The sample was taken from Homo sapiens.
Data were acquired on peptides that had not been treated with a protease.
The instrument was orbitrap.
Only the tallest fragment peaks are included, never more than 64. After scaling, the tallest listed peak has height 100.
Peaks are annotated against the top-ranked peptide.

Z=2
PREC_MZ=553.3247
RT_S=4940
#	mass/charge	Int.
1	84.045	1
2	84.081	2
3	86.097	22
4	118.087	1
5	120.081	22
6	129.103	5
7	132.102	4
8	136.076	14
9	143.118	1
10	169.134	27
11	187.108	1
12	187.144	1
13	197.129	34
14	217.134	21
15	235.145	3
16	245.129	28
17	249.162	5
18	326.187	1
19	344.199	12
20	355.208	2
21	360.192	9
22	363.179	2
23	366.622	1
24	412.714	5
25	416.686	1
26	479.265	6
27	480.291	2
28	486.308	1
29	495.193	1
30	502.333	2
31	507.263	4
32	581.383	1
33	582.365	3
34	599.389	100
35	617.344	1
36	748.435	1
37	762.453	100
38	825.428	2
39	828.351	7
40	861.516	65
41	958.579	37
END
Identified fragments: 132.102 [y1 +L] | 502.333 [y4 +TRI] | 599.389 [y5 +P] | 762.453 [y6 +Y] | 861.516 [y7 +V] | 958.579 [y8 +P] | 245.129 [b2 +FP] | 344.199 [b3 +V] | 507.263 [b4 +Y] | 581.383 [y5-18] | 582.365 [y5-17] | 326.187 [b3-18] | 479.265 [b8-17^2+] | 217.134 [a2] | 169.134 [int(PV-28)] | 197.129 [int(PV)] | 355.208 [int(PTR)] | 360.192 [int(PVY)] | 86.097 [imm L/I] | 120.081 [imm F] | 136.076 [imm Y]
Call: FPVYPTRIL - 99%
Mods: none | Calculated mass: 1104.6332 Da | Share of listed intensity explained: 92% | Bond coverage: 6 of 8 | Protein: Shiftless antiviral inhibitor of ribosomal frameshifting protein (SHFL, Q9NUL5) | Protein positions: 179-187 | Species: Homo sapiens | Order taken from the database: T6-I8